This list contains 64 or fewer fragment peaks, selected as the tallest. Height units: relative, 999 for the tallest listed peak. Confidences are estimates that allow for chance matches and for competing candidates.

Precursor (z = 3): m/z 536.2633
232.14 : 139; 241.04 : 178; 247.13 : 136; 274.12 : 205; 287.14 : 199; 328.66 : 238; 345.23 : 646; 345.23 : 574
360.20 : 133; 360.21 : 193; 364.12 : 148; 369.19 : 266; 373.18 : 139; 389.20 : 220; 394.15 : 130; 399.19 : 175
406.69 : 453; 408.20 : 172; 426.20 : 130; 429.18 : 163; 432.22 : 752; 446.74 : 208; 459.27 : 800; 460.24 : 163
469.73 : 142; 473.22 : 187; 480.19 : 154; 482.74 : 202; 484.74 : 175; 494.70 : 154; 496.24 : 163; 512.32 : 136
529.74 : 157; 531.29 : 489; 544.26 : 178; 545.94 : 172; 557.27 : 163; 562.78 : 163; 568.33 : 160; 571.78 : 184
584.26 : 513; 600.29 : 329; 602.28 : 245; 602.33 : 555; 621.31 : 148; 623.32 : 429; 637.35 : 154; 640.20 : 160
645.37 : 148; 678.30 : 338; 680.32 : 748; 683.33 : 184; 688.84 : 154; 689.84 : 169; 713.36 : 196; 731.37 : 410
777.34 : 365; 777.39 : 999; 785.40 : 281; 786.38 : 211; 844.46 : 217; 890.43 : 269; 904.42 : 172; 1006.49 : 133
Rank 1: ETPHHVEPGYDGLR, probability 90%
Precursor error: +9.0 ppm; Cleavages seen: 5 of 13; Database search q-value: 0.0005; Source protein: Metallo-beta-lactamase domain-containing protein (BruAb1_1003, Q57DD1); Organism: Brucella abortus; Order not fixed by the main ion series: E1-T2, P3-H4, H5-E7, P8-G9, Y10-D11, G12-R14
Peaks accounted for:
232.14 : 139 [?]; 241.04 : 178 [?]; 247.13 : 136 [?]; 274.12 : 205 [?]; 287.14 : 199 [?]; 328.66 : 238 [?]; 345.23 : 646 [y3]; 345.23 : 574 [?]
360.20 : 133 [?]; 360.21 : 193 [?]; 364.12 : 148 [?]; 369.19 : 266 [?]; 373.18 : 139 [?]; 389.20 : 220 [y7++]; 394.15 : 130 [?]; 399.19 : 175 [?]
406.69 : 453 [b7-H2O++]; 408.20 : 172 [?]; 426.20 : 130 [?]; 429.18 : 163 [?]; 432.22 : 752 [?]; 446.74 : 208 [?]; 459.27 : 800 [?]; 460.24 : 163 [?]
469.73 : 142 [?]; 473.22 : 187 [?]; 480.19 : 154 [?]; 482.74 : 202 [?]; 484.74 : 175 [?]; 494.70 : 154 [?]; 496.24 : 163 [?]; 512.32 : 136 [?]
529.74 : 157 [?]; 531.29 : 489 [?]; 544.26 : 178 [?]; 545.94 : 172 [?]; 557.27 : 163 [?]; 562.78 : 163 [y10-H2O++]; 568.33 : 160 [?]; 571.78 : 184 [y10++]
584.26 : 513 [b5-H2O]; 600.29 : 329 [int(PHHVE)]; 602.28 : 245 [?]; 602.33 : 555 [?]; 621.31 : 148 [?]; 623.32 : 429 [y5]; 637.35 : 154 [?]; 640.20 : 160 [?]
645.37 : 148 [?]; 678.30 : 338 [?]; 680.32 : 748 [?]; 683.33 : 184 [b6-H2O]; 688.84 : 154 [y12++]; 689.84 : 169 [?]; 713.36 : 196 [?]; 731.37 : 410 [?]
777.34 : 365 [?]; 777.39 : 999 [y7]; 785.40 : 281 [?]; 786.38 : 211 [?]; 844.46 : 217 [?]; 890.43 : 269 [?]; 904.42 : 172 [?]; 1006.49 : 133 [?]
Likely also present: SAQYYVNAR, 2+, precursor 536.26. Ions: 287.14 b3, 360.20 y3, 459.27 y4, 785.40 y6

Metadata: Species: Brucella abortus. Experimental condition: material: cell lysate; extract: Strep-tag affinity pull-down of MpcA (MagStrep XT beads). Protein cleavage by trypsin. For these measurements the instrument was timsTOF Pro.